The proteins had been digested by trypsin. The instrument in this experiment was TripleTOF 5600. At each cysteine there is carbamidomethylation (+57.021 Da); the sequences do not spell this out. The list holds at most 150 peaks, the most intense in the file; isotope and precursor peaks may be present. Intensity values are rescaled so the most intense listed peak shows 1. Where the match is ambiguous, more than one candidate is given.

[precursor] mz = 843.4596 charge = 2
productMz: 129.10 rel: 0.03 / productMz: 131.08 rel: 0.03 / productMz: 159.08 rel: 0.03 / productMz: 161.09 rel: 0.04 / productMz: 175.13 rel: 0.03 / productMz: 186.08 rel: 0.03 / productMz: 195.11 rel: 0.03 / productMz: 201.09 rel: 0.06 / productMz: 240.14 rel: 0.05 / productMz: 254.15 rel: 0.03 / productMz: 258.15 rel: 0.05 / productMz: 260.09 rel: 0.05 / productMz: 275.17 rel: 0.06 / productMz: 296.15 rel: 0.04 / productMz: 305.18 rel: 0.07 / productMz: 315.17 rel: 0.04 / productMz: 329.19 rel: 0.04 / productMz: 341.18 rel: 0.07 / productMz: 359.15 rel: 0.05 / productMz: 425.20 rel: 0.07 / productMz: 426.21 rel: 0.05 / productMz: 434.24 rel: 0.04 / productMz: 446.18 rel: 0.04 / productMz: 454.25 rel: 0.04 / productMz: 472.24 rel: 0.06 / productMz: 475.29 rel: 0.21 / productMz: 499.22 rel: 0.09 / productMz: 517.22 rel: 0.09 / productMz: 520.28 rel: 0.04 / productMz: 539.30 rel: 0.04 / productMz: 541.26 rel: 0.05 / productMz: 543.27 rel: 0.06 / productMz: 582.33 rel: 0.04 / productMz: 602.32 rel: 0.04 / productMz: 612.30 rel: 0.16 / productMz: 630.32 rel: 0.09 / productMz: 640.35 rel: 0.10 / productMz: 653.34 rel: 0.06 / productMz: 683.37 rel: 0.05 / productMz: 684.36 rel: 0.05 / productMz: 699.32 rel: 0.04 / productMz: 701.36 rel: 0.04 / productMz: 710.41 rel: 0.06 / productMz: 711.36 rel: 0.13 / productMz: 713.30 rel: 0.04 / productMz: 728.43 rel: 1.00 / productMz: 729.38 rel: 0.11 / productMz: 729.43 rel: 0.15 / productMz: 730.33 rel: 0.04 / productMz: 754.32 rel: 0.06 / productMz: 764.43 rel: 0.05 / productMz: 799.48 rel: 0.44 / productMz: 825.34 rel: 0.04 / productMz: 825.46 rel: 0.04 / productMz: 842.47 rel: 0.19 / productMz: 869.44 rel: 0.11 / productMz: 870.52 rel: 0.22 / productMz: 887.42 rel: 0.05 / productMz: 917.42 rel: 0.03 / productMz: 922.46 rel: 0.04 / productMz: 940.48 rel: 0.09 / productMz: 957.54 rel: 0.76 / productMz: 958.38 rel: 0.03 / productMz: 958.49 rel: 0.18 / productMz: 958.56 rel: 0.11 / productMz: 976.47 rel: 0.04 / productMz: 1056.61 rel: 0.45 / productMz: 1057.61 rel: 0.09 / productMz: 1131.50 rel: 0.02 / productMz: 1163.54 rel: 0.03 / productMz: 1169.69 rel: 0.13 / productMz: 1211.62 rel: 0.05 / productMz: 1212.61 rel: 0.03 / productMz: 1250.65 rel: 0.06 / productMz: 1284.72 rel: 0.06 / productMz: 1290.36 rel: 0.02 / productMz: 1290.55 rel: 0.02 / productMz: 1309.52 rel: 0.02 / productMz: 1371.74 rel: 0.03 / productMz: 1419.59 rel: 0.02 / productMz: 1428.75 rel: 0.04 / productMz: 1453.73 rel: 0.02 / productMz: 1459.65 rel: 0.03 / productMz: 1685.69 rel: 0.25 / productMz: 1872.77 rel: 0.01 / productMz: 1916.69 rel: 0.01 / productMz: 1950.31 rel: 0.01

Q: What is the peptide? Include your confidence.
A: ASVGSDIVSAAPGVSLQK
Match probability: 99%
Other candidates: none

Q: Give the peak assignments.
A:
- y1-H2O, 129.10
- b2, 159.08
- b3-H2O, 240.14
- internal PGV, 254.15
- b3, 258.15
- internal GSD, 260.09
- y2, 275.17
- b4, 315.17
- internal PGVS, 341.18
- y4, 475.29
- b6-H2O, 499.22
- b6, 517.22
- a7, 602.32
- b7-H2O, 612.30
- b7, 630.32
- y7-H2O, 710.41
- b8-H2O, 711.36
- y7, 728.43
- b8, 729.38
- y7 M+1, 729.43
- y16²⁺, 764.43
- y8, 799.48
- b10-H2O, 869.44
- y9, 870.52
- b11-H2O, 940.48
- y10, 957.54
- b11, 958.49
- y11, 1056.61
- y11 M+1, 1057.61
- y12, 1169.69
- b14, 1211.62
- y13, 1284.72
- y14, 1371.74
- y15, 1428.75

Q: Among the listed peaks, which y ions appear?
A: y2, y4, y7, y8, y9, y10, y11, y12, y13, y14, y15 and y16.